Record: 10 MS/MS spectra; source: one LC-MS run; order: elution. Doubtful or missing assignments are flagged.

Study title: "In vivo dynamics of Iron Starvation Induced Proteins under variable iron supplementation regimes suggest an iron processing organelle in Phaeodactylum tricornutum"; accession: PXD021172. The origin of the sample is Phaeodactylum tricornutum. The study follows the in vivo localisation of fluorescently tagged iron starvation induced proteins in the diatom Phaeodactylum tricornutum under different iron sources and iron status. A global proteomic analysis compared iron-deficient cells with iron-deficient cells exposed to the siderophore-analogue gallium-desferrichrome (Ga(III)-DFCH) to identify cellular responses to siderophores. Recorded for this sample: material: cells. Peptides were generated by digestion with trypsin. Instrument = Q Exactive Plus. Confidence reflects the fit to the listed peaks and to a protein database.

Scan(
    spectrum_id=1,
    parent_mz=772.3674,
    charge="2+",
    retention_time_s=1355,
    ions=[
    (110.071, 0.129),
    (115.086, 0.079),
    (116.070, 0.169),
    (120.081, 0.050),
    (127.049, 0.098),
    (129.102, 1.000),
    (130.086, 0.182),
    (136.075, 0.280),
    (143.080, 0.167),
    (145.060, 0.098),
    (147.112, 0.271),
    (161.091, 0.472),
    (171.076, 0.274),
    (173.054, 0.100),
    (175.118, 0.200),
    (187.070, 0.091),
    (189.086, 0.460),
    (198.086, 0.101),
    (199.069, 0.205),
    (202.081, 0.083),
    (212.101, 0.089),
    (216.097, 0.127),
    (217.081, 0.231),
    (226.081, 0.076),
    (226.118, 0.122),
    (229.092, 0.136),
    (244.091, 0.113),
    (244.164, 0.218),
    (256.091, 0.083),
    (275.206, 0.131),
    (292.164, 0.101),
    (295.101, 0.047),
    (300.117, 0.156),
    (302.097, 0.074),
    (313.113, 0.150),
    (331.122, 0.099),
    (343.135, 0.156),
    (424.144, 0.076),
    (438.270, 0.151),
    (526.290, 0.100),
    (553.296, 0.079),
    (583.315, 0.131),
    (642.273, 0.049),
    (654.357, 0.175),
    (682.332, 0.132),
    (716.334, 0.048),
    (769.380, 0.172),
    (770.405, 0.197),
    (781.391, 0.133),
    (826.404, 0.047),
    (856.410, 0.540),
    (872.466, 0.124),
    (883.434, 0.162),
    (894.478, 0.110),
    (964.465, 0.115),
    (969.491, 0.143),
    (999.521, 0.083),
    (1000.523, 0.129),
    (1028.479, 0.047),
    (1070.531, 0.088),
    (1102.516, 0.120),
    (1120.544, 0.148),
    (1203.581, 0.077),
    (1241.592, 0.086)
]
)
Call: no reliable match

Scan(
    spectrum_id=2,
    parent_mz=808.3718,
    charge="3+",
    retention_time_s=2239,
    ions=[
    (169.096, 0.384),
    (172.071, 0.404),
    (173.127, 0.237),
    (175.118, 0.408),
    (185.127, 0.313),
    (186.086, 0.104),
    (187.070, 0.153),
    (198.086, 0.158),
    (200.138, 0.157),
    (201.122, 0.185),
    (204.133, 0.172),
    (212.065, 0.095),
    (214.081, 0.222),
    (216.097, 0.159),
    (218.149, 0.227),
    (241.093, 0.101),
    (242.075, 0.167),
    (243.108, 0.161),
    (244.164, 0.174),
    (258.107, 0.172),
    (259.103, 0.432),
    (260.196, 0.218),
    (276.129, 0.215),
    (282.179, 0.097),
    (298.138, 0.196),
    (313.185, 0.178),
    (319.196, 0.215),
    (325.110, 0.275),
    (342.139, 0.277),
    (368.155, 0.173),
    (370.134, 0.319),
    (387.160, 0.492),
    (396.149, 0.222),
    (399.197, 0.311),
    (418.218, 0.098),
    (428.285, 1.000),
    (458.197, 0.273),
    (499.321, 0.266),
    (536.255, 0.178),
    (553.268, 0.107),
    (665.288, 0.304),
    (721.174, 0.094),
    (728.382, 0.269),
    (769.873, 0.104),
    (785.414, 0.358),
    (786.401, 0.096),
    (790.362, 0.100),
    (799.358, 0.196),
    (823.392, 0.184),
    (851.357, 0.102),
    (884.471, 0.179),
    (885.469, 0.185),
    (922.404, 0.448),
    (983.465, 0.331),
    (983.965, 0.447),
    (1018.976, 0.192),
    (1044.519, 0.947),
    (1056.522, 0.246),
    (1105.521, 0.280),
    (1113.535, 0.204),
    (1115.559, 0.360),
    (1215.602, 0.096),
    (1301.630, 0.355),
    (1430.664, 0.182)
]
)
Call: [Carbamidomethyl]-SNQAPAETHEWAPEEQELTAK
Confidence: 0.35
Assigned peaks: 218.15 y2, 319.20 y3, 1044.52 y9, 1115.56 y10, 1301.63 y11, 1430.66 y12, 983.47 y17^2, 1018.98 y18^2, 259.10 b2, 387.16 b3, 458.20 b4, 200.14 y2-H2O, 201.12 y2-NH3, 241.09 b2-H2O, 242.08 b2-NH3, 370.13 b3-NH3, 298.14 int PAE, 368.16 int ETH, 665.29 int PAETHE, 983.97 y17^2 iso1

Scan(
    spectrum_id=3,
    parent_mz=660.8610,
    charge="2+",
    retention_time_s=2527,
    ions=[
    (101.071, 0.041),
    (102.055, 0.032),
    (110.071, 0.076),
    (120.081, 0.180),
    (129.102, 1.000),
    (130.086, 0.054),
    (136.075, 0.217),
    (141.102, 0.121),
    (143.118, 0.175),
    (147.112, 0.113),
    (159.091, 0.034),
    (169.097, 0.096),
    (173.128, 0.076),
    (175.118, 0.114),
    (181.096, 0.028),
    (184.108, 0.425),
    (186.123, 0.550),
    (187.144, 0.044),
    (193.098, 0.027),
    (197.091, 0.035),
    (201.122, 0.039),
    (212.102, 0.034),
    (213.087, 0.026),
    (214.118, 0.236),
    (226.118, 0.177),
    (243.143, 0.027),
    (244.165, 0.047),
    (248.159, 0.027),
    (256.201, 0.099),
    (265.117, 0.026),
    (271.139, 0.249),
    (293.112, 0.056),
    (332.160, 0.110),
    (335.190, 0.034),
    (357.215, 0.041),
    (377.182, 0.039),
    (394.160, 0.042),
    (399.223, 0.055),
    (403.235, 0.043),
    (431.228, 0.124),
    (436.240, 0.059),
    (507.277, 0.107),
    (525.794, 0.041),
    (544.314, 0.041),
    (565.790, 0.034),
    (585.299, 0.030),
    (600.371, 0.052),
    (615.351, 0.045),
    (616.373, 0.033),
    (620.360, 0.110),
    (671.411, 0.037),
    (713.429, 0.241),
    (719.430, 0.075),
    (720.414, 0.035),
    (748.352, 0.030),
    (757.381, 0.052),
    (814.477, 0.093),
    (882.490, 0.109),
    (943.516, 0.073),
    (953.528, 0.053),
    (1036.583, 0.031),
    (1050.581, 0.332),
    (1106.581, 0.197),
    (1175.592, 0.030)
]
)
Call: [Carbamidomethyl]-VNPAYVIATSTK
Confidence: 0.70
Assigned peaks: 147.11 y1, 248.16 y2, 335.19 y3, 436.24 y4, 507.28 y5, 620.36 y6, 719.43 y7, 882.49 y8, 953.53 y9, 1050.58 y10, 525.79 y10^2, 271.14 b2, 130.09 y1-NH3, 129.10 a1, 243.14 a2, 332.16 int PAY, 431.23 int PAYV, 544.31 int PAYVI, 615.35 int PAYVIA, 136.08 Y immonium

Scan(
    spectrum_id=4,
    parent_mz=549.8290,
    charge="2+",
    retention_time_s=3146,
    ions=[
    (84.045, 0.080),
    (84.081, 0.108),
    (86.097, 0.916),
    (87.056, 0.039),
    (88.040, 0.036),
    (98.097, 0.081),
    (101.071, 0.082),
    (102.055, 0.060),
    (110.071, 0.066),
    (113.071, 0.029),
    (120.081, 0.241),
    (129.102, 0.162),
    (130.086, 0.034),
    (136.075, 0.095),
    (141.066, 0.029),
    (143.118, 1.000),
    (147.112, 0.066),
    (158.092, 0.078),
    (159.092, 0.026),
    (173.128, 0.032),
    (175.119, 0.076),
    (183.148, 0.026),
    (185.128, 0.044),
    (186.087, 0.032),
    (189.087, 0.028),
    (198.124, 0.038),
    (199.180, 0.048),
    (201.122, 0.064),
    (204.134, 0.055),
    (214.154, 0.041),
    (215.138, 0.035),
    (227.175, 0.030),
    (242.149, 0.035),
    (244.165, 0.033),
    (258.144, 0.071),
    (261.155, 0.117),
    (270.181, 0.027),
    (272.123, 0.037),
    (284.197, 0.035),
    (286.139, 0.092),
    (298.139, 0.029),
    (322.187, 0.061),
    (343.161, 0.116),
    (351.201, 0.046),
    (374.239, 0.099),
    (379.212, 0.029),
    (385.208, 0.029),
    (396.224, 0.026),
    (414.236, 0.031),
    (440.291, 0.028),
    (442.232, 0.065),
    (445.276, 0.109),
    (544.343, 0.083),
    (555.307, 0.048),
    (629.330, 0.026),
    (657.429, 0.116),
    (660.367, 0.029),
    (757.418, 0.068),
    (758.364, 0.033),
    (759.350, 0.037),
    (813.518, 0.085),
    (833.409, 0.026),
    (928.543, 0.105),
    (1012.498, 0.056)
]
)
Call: [Carbamidomethyl]-IDGVIVALGGK
Confidence: 0.90
Error: -0.9 ppm
Assigned peaks: 147.11 y1, 204.13 y2, 261.16 y3, 374.24 y4, 445.28 y5, 544.34 y6, 657.43 y7, 813.52 y9, 928.54 y10, 286.14 b2, 343.16 b3, 442.23 b4, 555.31 b5, 129.10 y1-H2O, 130.09 y1-NH3, 143.12 a1, 258.14 a2, 414.24 a4, 185.13 int AL, 242.15 int ALG, 270.18 int GVI, 272.12 int DGV, 284.20 int IVA, 385.21 int DGVI, 84.08 K-NH3 immonium, 86.10 L/I immonium, 88.04 D immonium

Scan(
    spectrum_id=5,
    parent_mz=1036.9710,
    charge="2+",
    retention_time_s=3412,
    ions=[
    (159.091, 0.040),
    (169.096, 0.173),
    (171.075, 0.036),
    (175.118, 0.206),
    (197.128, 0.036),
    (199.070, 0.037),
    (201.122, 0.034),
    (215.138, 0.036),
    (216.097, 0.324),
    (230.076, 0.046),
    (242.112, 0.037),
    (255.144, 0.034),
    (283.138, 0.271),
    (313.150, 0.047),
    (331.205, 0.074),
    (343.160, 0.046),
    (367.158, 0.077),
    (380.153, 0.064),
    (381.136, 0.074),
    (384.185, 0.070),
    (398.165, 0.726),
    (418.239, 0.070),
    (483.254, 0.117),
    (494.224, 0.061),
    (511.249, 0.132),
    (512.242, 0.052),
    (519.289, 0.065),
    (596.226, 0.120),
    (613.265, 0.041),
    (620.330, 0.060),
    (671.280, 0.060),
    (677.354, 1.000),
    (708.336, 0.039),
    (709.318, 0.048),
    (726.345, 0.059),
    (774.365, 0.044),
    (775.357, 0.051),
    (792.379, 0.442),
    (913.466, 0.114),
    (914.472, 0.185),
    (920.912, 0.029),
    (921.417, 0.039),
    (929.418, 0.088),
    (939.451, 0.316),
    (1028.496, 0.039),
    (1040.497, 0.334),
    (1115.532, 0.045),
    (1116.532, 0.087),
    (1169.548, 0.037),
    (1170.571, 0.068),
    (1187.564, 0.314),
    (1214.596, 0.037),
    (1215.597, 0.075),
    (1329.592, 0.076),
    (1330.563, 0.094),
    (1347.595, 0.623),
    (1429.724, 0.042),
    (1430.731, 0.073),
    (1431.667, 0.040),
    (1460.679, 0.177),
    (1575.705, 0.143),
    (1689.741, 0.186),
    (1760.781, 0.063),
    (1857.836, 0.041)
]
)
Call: TNPANDIC[Carbamidomethyl]FTFN[Deamidated]GTTSGVR
Confidence: 0.99
Error: +0.3 ppm
Assigned peaks: 175.12 y1, 331.21 y3, 418.24 y4, 519.29 y5, 620.33 y6, 677.35 y7, 792.38 y8, 939.45 y9, 1040.50 y10, 1187.56 y11, 1347.60 y12, 1460.68 y13, 1575.71 y14, 1689.74 y15, 1760.78 y16, 1857.84 y17, 929.42 y17^2, 216.10 b2, 313.15 b3, 384.19 b4, 726.35 b7, 774.37 y8-H2O, 775.36 y8-NH3, 512.24 y10-NH3^2, 1169.55 y11-H2O, 1329.59 y12-H2O, 1330.56 y12-NH3, 920.91 y17-NH3^2, 199.07 b2-NH3, 367.16 b4-NH3, 596.23 b6-NH3, 708.34 b7-H2O, 709.32 b7-NH3, 169.10 int PA, 230.08 int ND, 283.14 int NPA, 343.16 int NDI, 398.17 int PAND, 511.25 int PANDI, 671.28 int PANDIC[Carbamidomethyl], 921.42 y17-NH3^2 iso1

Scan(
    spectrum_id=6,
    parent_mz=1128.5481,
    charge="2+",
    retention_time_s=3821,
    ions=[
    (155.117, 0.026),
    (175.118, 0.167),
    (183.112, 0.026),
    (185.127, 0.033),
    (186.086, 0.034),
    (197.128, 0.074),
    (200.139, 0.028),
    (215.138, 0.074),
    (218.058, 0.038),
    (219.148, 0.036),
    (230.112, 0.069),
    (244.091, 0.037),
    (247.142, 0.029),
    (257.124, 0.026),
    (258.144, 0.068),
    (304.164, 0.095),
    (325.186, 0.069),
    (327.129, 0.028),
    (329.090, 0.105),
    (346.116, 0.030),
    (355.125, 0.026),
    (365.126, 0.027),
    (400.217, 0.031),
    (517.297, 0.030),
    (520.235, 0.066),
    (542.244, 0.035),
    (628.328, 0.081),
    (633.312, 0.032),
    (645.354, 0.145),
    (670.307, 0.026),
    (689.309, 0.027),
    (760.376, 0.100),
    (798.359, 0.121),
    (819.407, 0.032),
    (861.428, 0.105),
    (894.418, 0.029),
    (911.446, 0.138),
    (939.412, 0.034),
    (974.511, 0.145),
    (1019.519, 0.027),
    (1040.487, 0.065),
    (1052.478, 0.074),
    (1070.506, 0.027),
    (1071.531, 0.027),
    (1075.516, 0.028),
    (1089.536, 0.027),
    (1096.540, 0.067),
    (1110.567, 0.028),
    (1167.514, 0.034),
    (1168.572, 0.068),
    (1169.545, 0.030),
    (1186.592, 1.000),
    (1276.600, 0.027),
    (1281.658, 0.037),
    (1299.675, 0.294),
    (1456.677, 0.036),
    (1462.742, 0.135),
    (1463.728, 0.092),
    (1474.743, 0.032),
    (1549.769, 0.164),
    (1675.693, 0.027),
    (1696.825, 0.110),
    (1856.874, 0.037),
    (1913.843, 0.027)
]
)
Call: not identified

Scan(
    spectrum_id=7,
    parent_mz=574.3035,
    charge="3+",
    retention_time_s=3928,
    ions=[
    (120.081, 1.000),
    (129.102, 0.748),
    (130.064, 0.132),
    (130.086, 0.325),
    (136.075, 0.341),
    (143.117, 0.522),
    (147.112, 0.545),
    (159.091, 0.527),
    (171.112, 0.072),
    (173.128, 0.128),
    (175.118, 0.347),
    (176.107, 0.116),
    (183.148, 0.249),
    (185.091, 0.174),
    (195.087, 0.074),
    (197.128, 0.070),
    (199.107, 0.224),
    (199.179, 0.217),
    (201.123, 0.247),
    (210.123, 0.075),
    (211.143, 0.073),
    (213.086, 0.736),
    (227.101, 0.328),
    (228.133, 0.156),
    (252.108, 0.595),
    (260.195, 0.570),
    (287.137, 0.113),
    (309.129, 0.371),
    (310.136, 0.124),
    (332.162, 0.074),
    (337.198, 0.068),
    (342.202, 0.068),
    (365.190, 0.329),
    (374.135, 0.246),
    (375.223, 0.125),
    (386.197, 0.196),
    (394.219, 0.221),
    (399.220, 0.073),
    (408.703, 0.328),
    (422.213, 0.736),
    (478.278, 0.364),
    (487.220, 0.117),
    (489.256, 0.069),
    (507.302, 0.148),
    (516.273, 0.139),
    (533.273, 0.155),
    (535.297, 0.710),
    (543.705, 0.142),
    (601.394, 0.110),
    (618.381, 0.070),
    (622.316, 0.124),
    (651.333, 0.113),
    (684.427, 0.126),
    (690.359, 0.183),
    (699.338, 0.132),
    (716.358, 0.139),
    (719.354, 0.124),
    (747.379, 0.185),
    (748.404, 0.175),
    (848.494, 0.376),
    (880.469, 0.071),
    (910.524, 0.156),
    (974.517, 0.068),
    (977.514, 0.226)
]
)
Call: [Carbamidomethyl]-GHGLIPDPEM[Oxidation]LLDLK
Confidence: 0.60
Next best: GH[Carbamidomethyl]GLIPDPEM[Oxidation]LLDLK [0.10]
The site of the modification is ambiguous.
Assigned peaks (top candidate): 147.11 y1, 260.20 y2, 375.22 y3, 601.39 y5, 974.52 y8, 252.11 b2, 309.13 b3, 422.21 b4, 535.30 b5, 747.38 b7, 129.10 y1-H2O, 130.09 y1-NH3, 684.43 y6-CH4SO, 910.52 y8-CH4SO, 365.19 b7-H2O^2, 394.22 a4, 507.30 a5, 310.14 int PDP, 342.20 int LLD, 374.14 int PEM[Oxidation], 487.22 int PEM[Oxidation]L

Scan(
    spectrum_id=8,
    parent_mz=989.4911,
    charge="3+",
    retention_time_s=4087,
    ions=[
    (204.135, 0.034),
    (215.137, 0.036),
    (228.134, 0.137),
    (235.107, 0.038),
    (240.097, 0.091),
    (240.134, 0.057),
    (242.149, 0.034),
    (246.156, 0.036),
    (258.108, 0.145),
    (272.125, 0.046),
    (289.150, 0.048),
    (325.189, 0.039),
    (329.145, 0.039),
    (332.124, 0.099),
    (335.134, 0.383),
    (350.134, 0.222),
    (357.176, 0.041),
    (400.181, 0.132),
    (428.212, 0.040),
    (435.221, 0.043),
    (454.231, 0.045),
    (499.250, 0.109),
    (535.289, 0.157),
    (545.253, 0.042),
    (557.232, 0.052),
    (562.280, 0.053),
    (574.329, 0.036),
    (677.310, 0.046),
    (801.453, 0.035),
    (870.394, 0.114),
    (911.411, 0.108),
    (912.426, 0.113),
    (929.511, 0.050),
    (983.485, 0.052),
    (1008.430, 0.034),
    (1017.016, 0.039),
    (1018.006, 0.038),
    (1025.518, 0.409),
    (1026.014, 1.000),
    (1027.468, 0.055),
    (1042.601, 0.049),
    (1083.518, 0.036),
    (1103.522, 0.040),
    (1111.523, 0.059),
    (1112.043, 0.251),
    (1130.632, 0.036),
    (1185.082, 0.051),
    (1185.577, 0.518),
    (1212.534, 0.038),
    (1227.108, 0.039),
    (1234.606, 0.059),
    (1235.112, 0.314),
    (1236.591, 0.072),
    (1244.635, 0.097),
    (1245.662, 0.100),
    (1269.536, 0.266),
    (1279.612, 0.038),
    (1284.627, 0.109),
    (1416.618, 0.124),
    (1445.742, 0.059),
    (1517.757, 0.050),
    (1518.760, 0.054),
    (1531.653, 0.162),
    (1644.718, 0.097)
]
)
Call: AAEQVVFGDPEITTGASNDLQQVTNIAR plus a sodium ion in place of a proton (+21.982 Da), site not determined
Confidence: 0.40
Assigned peaks: 246.16 y2, 574.33 y5, 801.45 y7, 929.51 y8, 1042.60 y9, 1025.52 y19^2, 1111.52 y21^2, 1185.08 y22^2, 1234.61 y23^2, 272.13 b3, 400.18 b4, 499.25 b5, 1017.02 y19-NH3^2, 983.49 prec-H2O^3

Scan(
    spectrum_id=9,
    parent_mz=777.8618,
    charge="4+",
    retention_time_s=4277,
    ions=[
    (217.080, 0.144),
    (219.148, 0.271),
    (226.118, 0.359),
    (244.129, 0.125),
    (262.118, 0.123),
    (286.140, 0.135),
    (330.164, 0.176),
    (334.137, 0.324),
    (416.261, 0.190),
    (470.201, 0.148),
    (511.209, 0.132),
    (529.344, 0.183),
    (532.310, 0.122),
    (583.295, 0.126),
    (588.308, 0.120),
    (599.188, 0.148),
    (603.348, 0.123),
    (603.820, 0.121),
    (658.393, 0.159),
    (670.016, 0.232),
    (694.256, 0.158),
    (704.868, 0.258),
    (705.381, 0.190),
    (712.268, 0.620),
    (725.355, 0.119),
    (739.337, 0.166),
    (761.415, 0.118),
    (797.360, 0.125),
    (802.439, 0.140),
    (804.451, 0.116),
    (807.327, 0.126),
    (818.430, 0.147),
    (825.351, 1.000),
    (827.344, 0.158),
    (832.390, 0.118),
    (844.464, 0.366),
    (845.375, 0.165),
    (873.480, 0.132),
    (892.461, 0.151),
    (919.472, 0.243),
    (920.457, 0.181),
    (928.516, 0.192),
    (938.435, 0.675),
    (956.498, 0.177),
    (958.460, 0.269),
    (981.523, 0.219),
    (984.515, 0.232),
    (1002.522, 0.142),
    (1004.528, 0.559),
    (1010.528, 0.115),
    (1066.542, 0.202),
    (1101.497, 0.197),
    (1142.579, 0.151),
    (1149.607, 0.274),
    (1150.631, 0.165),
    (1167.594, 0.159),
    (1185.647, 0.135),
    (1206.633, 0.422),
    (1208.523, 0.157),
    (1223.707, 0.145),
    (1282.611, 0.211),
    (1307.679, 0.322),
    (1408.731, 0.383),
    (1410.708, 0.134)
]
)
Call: GEFVGDFRNDAIDFGWDTFDEE[Carbamidomethyl]TKLK
Confidence: 0.15
Next best: GEFVGDFRNDAIDFGWDTFDE[Carbamidomethyl]ETKLK [0.15]
The site of the modification is ambiguous.
Assigned peaks (top candidate): 804.45 y6, 919.47 y7, 1066.54 y8, 1167.59 y9, 1282.61 y10, 334.14 b3, 1208.52 b11

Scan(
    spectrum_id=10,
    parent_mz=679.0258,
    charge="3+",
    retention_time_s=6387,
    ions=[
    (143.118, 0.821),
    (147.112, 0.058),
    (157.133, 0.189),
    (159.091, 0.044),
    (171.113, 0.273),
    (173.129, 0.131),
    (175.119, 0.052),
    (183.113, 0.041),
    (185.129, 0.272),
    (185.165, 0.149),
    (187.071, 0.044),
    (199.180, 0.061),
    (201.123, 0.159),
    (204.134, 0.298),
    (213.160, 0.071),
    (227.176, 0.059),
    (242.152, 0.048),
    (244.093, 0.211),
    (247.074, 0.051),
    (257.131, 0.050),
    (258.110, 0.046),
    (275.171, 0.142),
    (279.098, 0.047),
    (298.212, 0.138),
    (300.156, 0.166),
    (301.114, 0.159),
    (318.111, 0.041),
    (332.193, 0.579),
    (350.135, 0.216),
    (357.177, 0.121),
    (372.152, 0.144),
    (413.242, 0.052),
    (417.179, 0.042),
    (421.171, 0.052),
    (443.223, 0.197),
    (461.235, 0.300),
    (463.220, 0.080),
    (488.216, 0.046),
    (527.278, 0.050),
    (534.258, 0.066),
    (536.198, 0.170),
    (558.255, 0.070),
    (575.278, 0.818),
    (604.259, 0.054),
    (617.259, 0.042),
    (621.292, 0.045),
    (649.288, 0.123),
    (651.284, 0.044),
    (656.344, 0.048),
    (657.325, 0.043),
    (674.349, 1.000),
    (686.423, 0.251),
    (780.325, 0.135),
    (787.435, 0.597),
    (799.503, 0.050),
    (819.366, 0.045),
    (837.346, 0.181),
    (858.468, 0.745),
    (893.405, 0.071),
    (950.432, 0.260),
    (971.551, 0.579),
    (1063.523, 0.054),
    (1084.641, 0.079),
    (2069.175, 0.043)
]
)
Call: GLMDAYDALILAIVNEGAGK picked at isotope +1
Confidence: 0.99
Assigned peaks: 147.11 y1, 204.13 y2, 275.17 y3, 332.19 y4, 461.24 y5, 575.28 y6, 674.35 y7, 787.44 y8, 858.47 y9, 971.55 y10, 1084.64 y11, 171.11 b2, 417.18 b4, 488.22 b5, 651.28 b6, 837.35 b8, 950.43 b9, 1063.52 b10, 443.22 y5-H2O, 558.26 y6-NH3, 656.34 y7-H2O, 657.33 y7-NH3, 143.12 a2, 157.13 int AL-CO, 185.13 int AL, 185.17 int IV-CO, 187.07 int DA, 199.18 int LI-CO, 213.16 int IV, 227.18 int LI, 244.09 int NE, 247.07 int MD, 258.11 int EGA, 279.10 int YD, 298.21 int ALI, 300.16 int DAL, 301.11 int NEG, 318.11 int MDA, 350.14 int DAY, 372.15 int NEGA, 413.24 int DALI, 421.17 int AYDA, 463.22 int YDAL